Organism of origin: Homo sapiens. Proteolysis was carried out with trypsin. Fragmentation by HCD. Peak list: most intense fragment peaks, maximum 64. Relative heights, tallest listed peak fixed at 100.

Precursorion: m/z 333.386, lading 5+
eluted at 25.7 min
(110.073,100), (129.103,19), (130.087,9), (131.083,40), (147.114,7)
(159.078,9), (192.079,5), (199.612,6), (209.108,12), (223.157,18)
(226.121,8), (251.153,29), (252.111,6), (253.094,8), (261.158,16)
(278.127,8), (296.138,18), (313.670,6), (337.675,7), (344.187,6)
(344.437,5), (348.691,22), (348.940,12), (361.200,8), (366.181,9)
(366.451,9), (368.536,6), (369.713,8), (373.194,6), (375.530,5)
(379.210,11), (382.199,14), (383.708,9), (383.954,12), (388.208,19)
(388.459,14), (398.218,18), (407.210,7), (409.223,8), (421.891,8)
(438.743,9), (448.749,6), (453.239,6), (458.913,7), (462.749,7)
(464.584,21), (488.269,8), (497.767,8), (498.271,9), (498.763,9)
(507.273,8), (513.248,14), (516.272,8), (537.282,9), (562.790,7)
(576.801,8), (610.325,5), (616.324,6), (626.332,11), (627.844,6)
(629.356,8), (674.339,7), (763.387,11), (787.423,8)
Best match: ISAHLQHLHLDHNK (confident)
Elemental formula: C73H115N25O20 | Backbone bonds with an ion: 11 of 13 | Species: Homo sapiens | Neutral mass: 1661.894 Da
Fragment annotation: 110.073 imm(H), 129.103 y1-H2O+, 130.087 y1-NH3+, 131.083 y2++, 147.114 y1+, 159.078 int SA, 199.612 y3++, 223.157 int HL-CO, 251.153 int HL, 252.111 int HN, 253.094 int DH, 261.158 y2+, 278.127 int SAH-H2O, 296.138 int SAH, 313.670 y5++, 366.181 int HLD, 373.194 y6-H2O++, 379.210 int HLQ, 382.199 y6++, 398.218 y3+, 409.223 b4+, 438.743 y7++, 464.584 y11+++, 488.269 y12+++, 498.271 y8-H2O++, 498.763 y8-NH3++, 507.273 y8++, 513.248 y4+, 516.272 int HLQH, 562.790 y9-NH3++, 626.332 y5+, 627.844 y10++, 763.387 y6+, 787.423 b7+